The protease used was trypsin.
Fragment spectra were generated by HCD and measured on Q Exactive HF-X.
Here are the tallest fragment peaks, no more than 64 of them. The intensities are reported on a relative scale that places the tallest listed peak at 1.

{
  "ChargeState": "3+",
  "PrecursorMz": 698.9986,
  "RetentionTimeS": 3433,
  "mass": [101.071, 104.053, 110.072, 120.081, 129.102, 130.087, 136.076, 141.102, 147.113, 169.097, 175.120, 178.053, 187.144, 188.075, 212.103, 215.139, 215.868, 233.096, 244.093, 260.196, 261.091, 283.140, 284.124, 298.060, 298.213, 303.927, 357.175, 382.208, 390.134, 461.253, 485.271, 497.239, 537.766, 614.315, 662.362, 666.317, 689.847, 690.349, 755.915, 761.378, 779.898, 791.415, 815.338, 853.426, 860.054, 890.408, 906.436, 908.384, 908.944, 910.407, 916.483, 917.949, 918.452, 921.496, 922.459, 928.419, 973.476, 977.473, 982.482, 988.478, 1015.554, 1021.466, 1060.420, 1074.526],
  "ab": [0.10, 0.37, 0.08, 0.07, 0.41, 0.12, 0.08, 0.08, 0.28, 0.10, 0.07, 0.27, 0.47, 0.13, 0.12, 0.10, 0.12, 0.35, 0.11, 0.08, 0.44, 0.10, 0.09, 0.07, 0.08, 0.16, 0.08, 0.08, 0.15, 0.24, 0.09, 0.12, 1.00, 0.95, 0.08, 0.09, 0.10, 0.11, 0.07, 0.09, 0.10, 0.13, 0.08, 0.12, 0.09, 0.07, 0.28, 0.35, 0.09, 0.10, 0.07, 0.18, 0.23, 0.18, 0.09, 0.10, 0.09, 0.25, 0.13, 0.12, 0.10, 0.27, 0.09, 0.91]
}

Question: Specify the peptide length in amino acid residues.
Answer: Its length is 17 residues.

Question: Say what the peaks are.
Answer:
m/z 101.071: immonium Q
m/z 104.053: immonium M
m/z 120.081: immonium F
m/z 129.102: y1-H2O
m/z 130.087: y1-NH3
m/z 141.102: internal-PA-CO
m/z 147.113: y1
m/z 169.097: internal-PA
m/z 233.096: a2
m/z 244.093: internal-DQ
m/z 260.196: y2
m/z 261.091: b2
m/z 284.124: internal-PAD
m/z 357.175: internal-DQL
m/z 390.134: b3
m/z 485.271: internal-KDQL
m/z 537.766: y9++
m/z 662.362: y5
m/z 779.898: y13++
m/z 791.415: y6
m/z 853.426: y14++
m/z 906.436: y7
m/z 908.384: b7
m/z 908.944: y15-H2O++
m/z 917.949: y15++
m/z 918.452: y15++ 13C
m/z 973.476: y16-H2O++
m/z 977.473: y8
m/z 982.482: y16++
m/z 1021.466: b8
m/z 1074.526: y9

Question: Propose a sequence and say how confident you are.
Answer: MEEFKDQLPADEC[Carbamidomethyl]NKLK (99%)

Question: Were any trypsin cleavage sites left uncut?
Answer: Missed cleavages: 2; C-terminal to K5 and K15.

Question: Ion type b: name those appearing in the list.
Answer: b2, b3, b7 and b8.

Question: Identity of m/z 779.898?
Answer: Peak at m/z 779.898, assigned y13++: the last 13 residues (KDQLPADECNKLK), charge 2+.